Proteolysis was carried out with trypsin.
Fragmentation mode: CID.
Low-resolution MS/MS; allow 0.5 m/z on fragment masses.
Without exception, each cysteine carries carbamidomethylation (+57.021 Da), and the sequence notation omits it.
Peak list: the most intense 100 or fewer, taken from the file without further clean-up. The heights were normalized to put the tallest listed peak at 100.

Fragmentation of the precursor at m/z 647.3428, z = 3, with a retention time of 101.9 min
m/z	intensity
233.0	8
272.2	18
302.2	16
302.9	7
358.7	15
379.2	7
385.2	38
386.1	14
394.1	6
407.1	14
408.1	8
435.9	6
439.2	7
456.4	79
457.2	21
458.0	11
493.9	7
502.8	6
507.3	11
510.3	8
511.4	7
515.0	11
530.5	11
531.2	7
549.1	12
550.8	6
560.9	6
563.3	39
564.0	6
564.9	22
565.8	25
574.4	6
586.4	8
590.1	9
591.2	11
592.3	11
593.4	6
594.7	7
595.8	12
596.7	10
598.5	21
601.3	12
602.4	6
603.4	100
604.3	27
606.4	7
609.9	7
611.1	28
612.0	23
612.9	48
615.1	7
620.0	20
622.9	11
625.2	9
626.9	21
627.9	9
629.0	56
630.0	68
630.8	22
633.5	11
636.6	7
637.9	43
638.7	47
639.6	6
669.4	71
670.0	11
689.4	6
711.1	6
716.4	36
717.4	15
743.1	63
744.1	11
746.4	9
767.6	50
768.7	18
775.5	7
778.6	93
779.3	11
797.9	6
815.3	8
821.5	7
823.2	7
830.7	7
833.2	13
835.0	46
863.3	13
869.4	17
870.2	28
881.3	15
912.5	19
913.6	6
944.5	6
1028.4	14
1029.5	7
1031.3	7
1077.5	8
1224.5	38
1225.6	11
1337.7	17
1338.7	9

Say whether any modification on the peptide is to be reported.
No, there is none to report.

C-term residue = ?
Arginine [R].

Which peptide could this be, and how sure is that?
AMGFPTEFFPVLFAIPR, firm, 99%

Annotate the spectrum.
| m/z | ion |
|---|---|
| 272.2 | y2 +PR |
| 385.2 | y3 +I |
| 456.4 | y4 +A |
| 603.4 | y5 +F |
| 302.2 | y5++ |
| 716.4 | y6 +L |
| 912.5 | y8 +PV |
| 530.5 | y9++ +F |
| 767.6 | y13++ |
| 869.4 | y15++ +GF |
| 407.1 | b4 |
| 881.3 | b8 |
| 1028.4 | b9 +F |
| 515.0 | b9++ |
| 563.3 | b10++ +P |
| 1224.5 | b11 +V |
| 612.9 | b11++ |
| 1337.7 | b12 +L |
| 669.4 | b12++ |
| 743.1 | b13++ +F |
| 778.6 | b14++ +A |
| 835.0 | b15++ +I |
| 439.2 | y4-NH3 |
| 863.3 | b8-H2O |
| 386.1 | y3 M+1 |
| 457.2 | y4 M+1 |
| 604.3 | y5 M+1 |
| 717.4 | y6 M+1 |
| 913.6 | y8 M+1 |
| 1029.5 | b9 M+1 |
| 1225.6 | b11 M+1 |
| 1338.7 | b12 M+1 |

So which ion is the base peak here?
Peak m/z 603.4 -> y5: the last 5 residues (FAIPR), charge 1+.

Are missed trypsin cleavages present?
There are none.